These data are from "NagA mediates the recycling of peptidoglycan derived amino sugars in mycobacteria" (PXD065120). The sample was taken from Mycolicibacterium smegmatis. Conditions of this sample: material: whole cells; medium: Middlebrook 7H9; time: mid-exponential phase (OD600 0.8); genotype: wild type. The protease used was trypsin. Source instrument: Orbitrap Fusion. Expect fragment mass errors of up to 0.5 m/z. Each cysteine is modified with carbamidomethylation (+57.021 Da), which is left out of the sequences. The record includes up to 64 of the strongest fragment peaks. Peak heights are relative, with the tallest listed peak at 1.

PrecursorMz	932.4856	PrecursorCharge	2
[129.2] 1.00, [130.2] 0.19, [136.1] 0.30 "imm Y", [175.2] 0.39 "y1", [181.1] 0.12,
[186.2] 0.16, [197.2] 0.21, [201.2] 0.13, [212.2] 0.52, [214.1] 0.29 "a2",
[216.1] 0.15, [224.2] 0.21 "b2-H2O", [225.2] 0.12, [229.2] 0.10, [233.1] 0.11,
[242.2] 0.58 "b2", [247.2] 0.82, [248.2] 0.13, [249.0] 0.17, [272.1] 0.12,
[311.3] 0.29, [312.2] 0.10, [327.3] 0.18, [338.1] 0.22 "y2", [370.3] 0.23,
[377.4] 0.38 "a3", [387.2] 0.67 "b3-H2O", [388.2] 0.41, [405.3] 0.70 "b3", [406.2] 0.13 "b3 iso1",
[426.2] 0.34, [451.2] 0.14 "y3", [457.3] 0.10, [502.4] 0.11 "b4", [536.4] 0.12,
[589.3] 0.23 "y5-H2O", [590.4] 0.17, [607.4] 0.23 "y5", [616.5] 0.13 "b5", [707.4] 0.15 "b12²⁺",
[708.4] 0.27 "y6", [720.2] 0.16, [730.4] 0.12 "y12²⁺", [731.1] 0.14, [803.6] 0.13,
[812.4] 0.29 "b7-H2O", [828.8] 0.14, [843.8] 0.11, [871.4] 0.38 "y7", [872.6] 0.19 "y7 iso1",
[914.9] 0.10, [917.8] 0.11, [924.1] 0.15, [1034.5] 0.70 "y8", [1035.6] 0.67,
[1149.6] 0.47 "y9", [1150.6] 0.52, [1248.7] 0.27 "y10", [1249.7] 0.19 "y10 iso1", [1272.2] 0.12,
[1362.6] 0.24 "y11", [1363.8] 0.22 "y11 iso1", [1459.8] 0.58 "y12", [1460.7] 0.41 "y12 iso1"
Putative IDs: {"KLYPNVDYYTGVIYR": 0.99}
Modified residues: none | Chemical formula: C89H130N20O24 | Calculated monoisotopic mass: 1862.9567 Da | Error: -0.0 ppm | Bond coverage: 12 of 14 | Order not shown by the fragments: K1-L2, G11-V12